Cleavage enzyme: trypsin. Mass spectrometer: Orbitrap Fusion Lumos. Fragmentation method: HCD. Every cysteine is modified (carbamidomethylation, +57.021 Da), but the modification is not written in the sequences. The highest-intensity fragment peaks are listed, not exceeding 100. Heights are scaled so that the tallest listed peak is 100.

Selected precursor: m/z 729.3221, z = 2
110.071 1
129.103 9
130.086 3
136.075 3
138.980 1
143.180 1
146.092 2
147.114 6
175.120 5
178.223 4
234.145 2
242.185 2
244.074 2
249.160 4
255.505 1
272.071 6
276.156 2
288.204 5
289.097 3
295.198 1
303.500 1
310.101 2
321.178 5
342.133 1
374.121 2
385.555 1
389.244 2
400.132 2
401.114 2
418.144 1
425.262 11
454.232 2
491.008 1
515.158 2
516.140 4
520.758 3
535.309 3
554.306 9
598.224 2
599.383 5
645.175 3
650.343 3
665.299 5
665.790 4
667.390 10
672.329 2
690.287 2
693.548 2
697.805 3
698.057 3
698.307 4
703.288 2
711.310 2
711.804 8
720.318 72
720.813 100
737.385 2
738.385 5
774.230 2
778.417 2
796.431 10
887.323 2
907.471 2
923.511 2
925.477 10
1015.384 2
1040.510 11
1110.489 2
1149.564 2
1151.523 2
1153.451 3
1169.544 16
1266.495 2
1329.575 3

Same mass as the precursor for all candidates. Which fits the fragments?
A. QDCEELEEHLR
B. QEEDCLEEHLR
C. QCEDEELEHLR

(C)

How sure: almost certain
Peak identities:
  720.813 prec-NH3++
  720.318 prec-H2O++
  1169.544 y9+
  425.262 y3+
  1040.510 y8+
  796.431 y6+
  925.477 y7+
  667.390 y5+
  554.306 y4+
  272.071 b2-NH3+
  288.204 y2+
  665.299 y10++
  175.120 y1+
  516.140 b4-NH3+
  520.758 y8++
  1329.575 y10+
  289.097 b2+
  645.175 b5-NH3+
  515.158 b4-H2O+
  774.230 b6-NH3+
  401.114 b3-NH3+
  454.232 y7-H2O++
  778.417 y6-H2O+
  1266.495 b10-NH3+
  907.471 y7-H2O+
  1015.384 b8-H2O+
  400.132 b3-H2O+
  1151.523 y9-H2O+
  887.323 b7-NH3+
  374.121 int EDE
  418.144 b3+
  110.071 imm(H)